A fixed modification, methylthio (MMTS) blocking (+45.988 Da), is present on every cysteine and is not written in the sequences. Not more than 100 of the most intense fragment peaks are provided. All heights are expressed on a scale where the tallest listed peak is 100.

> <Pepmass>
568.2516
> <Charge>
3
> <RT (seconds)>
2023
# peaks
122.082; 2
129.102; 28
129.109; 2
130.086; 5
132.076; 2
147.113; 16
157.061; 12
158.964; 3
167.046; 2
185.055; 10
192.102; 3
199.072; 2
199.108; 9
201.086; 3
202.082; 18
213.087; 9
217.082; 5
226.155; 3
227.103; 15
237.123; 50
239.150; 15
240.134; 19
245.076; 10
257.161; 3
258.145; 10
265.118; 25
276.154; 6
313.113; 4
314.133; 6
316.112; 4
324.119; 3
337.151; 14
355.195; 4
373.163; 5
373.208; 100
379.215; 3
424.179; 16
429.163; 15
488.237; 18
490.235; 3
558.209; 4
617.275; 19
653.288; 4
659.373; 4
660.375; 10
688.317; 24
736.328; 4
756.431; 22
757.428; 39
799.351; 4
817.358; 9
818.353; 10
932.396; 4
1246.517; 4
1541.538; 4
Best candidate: SNQKPDTDEAEDPEK
Reliability: 99%
Other possibilities: none
Elemental formula: C68H107N19O32
Monoisotopic mass: 1701.7330 Da
Share of listed intensity explained: 48%
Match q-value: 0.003
Source protein: Probable ATP-dependent RNA helicase DDX23 (DDX23, Q9BUQ8)
Neutral mass: 1701.733 Da
Order taken from the database: S1-N2, Q3-T7
Assignments: 129.102 -> y1-H2O; 130.086 -> y1-NH3; 147.113 -> y1; 185.055 -> b2-NH3; 202.082 -> b2; 258.145 -> y2-H2O; 276.154 -> y2; 313.113 -> b3-NH3; 314.133 -> internal-PDT; 316.112 -> internal-DEA; 355.195 -> y3-H2O; 373.208 -> y3; 429.163 -> internal-PDTD; 488.237 -> y4; 617.275 -> y5; 653.288 -> b6-NH3; 688.317 -> y6; 799.351 -> y7-H2O; 817.358 -> y7; 932.396 -> y8

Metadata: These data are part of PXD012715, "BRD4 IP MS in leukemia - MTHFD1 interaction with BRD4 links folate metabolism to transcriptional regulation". Taxon: Homo sapiens. Sample details: material: nuclear extract of leukemia cells; treatment: anti-BRD4 pull-down; extract: BRD4 immunopurification, on-bead digest. Enzymatic digestion was performed using trypsin. Acquired on Q Exactive with HCD.